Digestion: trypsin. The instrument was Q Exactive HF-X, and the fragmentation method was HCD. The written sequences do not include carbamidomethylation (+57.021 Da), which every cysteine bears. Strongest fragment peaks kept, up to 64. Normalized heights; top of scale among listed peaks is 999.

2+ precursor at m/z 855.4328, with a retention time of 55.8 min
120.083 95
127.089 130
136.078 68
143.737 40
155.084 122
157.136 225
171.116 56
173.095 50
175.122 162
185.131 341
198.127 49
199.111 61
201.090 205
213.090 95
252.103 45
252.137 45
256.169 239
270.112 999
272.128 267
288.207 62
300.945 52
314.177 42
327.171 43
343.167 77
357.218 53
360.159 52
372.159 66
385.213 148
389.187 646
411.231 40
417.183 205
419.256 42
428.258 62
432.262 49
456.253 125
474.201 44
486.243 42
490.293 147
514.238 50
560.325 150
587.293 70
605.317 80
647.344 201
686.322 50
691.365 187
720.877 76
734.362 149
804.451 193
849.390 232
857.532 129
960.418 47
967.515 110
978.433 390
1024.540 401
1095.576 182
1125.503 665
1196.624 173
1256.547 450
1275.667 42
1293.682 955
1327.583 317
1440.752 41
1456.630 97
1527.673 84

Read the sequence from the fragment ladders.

Neutral mass 1708.851 Da (precursor m/z 855.4328, 2+).

The y ions, taken from the C-terminus, build up from water plus a proton (19.018):
y1 175.122: +156.104 = R
y2 288.207: +113.085 = L/I
y4 432.262: +144.055 = maybe G + S; order not shown
y 560.325: +128.063 = maybe Q, or A + G; order not shown
y 691.365: +131.040 = M
y 804.451: +113.086 = L/I
y 967.515: +163.064 = Y
y 1024.540: +57.025 = G
y 1095.576: +71.036 = A
y 1196.624: +101.048 = T
y 1293.682: +97.058 = P
y 1440.752: +147.070 = F
From: last y ion; to: whole peptide (MH+); difference: 269.11 = residues not identified by this step

b series, N-terminal residue first, counted from a proton (1.007):
b2 155.084: +154.077 = maybe G + P; order not shown
b3 270.112: +115.028 = D
b4 417.183: +147.071 = F
b5 514.238: +97.055 = P
b7 686.322: +172.084 = maybe A + T; order not shown

Sequence with mass gaps: [gap 154.077]DFPTAGYLM[gap 128.063][gap 144.055]LR. Any L could be I.

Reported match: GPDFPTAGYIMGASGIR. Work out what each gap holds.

GP weighs 154.074, for the gap of 154.077.
GA weighs 128.059, for the gap of 128.063.
SG weighs 144.053, for the gap of 144.055.
Total: 1708.824 Da calculated, 1708.851 Da from the precursor.

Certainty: 99%
Peak annotations:
- 120.083: immonium F
- 127.089: a2
- 136.078: immonium Y
- 155.084: b2
- 171.116: internal-GI
- 173.095: internal-TA
- 175.122: y1
- 199.111: internal-PT
- 213.090: internal-PD
- 252.103: b3-H2O
- 270.112: b3
- 288.207: y2
- 327.171: internal-PTAG
- 360.159: internal-PDF
- 389.187: a4
- 417.183: b4
- 432.262: y4
- 486.243: a5
- 514.238: b5
- 560.325: y6
- 647.344: y13²⁺
- 686.322: b7
- 691.365: y7
- 720.877: y14²⁺
- 804.451: y8
- 967.515: y9
- 1024.540: y10
- 1095.576: y11
- 1196.624: y12
- 1275.667: y13-H2O
- 1293.682: y13
- 1440.752: y14
Another precursor seems to contribute: ALAEAMFEDEDAMIR, charge 2, m/z 856.40; its peaks: b2 185.131, b3 256.169, b4 385.213, b5 456.253, b6 587.293, y5 605.317, b7 734.362, y7 849.390, b9 978.433, y9 1125.503, y10 1256.547, y11 1327.583, y12 1456.630, y13 1527.673